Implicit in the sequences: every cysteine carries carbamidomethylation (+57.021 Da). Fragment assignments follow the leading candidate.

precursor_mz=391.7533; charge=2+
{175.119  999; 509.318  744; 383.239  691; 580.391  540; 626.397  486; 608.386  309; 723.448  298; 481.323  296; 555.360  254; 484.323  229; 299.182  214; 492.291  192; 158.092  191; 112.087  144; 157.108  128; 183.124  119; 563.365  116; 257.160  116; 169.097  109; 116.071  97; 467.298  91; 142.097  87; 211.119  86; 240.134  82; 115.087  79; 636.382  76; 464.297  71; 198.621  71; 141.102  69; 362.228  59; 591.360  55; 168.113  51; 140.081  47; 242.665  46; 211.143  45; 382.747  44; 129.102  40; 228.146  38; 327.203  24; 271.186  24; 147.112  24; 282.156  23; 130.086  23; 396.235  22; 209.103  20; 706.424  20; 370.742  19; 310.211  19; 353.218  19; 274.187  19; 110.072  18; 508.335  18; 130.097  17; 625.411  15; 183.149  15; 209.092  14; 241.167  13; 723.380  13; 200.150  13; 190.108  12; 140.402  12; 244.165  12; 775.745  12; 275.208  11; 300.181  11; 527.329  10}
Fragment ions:
y1 175.119
b5 509.318
precursor-NH3(2+) 383.239
a6 580.391
y6 626.397
b6 608.386
a5 481.323
y5 555.360
y4 484.323
b3 299.182
b5-NH3 492.291
y1-NH3 158.092
imm R-NH3 112.087
y1-H2O 157.108
y2-NH3 257.160
int AP 169.097
y4-NH3 467.298
b2-NH3 211.119
int AAP 240.134
b4(2+) 198.621
int AP-CO 141.102
b6-NH3 591.360
y4(2+) 242.665
int PL 211.143
precursor-H2O(2+) 382.747
b2 228.146
a3 271.186
b3-NH3 282.156
b4 396.235
int PLV 310.211
int AAPL 353.218
y2 274.187
int PL-CO 183.149
a2 200.150
b4-NH3(2+) 190.108
Best hit: RAAPLVR (confident)
Formula: C34H63N13O8
Error: -0.3 ppm
Matched intensity: 82%
Bond coverage: 6 of 6
Protein match: Titin (TTN, Q8WZ42)
Residues: 15655-15661
Stretches of unproven order: none

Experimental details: The sample material stems from Homo sapiens. Conditions of this sample: material: right atrium biopsy; clinical group: mitral valve regurgitation; fraction: 3. Digestion was done with trypsin. Fragment spectra were generated by HCD and measured on Q Exactive.